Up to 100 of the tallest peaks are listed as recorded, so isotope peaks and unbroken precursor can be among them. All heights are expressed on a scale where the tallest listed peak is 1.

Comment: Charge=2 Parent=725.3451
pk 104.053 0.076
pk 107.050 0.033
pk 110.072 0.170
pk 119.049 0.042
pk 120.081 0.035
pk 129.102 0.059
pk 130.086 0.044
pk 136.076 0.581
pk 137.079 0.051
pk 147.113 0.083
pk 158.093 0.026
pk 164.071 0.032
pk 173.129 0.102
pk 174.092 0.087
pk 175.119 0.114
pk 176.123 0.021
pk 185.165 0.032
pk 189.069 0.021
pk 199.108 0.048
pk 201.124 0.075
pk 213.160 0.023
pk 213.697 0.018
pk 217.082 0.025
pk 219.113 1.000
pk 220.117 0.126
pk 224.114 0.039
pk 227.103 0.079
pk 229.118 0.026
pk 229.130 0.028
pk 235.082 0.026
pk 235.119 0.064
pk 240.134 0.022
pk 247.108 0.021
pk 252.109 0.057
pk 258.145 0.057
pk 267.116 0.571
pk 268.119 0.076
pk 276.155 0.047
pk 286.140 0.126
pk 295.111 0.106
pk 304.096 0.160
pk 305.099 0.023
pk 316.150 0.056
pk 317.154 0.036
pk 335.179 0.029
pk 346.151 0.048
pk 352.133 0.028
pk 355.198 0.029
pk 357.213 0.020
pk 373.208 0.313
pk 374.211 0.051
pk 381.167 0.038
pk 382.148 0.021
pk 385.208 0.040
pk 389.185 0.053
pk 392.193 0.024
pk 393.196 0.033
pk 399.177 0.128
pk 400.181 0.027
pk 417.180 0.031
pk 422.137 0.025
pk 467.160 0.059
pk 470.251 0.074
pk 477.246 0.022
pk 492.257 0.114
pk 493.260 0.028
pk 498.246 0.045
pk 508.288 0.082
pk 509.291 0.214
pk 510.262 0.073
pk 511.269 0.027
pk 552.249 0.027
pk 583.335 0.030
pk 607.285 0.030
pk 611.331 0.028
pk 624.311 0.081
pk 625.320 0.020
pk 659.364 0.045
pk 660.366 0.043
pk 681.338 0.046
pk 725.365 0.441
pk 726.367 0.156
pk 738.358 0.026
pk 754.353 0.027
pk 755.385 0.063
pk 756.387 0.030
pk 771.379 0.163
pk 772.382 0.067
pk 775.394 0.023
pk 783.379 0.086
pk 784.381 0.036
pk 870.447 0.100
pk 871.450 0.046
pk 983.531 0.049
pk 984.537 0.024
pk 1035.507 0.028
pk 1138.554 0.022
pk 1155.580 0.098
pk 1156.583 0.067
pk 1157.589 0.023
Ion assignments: 147.113 = y(1); 276.155 = y(2); 373.208 = y(3); 510.262 = y(4); 624.311 = y(5); 771.379 = y(6); 870.447 = y(7); 983.531 = y(8); 1155.580 = y(10); 295.111 = b(2); 352.133 = b(3); 467.160 = b(4); 129.102 = y(1)-H2O; 130.086 = y(1)-NH3; 258.145 = y(2)-H2O; 355.198 = y(3)-H2O; 492.257 = y(4)-H2O; 607.285 = y(5)-NH3; 754.353 = y(6)-NH3; 1138.554 = y(10)-NH3; 267.116 = a(2); 185.165 = int(LV-CO); 189.069 = int(MG); 199.108 = int(PE-CO); 201.124 = int(DL-CO); 213.160 = int(LV); 224.114 = int(NH-CO); 227.103 = int(PE); 229.118 = int(DL); 235.119 = int(HP); 252.109 = int(NH); 286.140 = int(GDL); 304.096 = int(MGD); 385.208 = int(GDLV); 399.177 = int(FNH); 417.180 = int(MGDL); 498.246 = int(VFNH); 104.053 = M immonium; 110.072 = H immonium; 120.081 = F immonium; 136.076 = Y immonium; 137.079 = Y immonium 13C; 268.119 = a(2) 13C; 305.099 = int(MGD) 13C; 374.211 = y(3) 13C; 400.181 = int(FNH) 13C; 493.260 = y(4)-H2O 13C; 511.269 = y(4) 13C; 625.320 = y(5) 13C; 772.382 = y(6) 13C; 871.450 = y(7) 13C; 984.537 = y(8) 13C; 1156.583 = y(10) 13C; 1157.589 = y(10) 13C2
Top candidate: YMGDLVFNHPEK
ID confidence: near certain
Modifications: none
Elemental formula: C66H96N16O19S
Monoisotopic mass: 1448.6758 Da
Precursor mass error: -0.1 ppm
Matched intensity: 56%
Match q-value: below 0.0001
Protein's organism: Staphylococcus aureus
Residues the ladder does not order: Y1-M2

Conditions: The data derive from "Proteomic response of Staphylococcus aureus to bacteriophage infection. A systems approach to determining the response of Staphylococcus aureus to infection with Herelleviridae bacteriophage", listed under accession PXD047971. Biological source: Staphylococcus aureus. The study asks how a phage-resistant clinical Staphylococcus aureus strain of sequence type 239 responds to infection with a Herelleviridae phage. Exponential cultures were either infected with phage vB_SauM-515A1 at MOI 10 or left uninfected for 30 min, in three biological replicates, and analysed by proteomics alongside transcriptomics. Digestion protease: trypsin. Spectrometer: Q Exactive HF.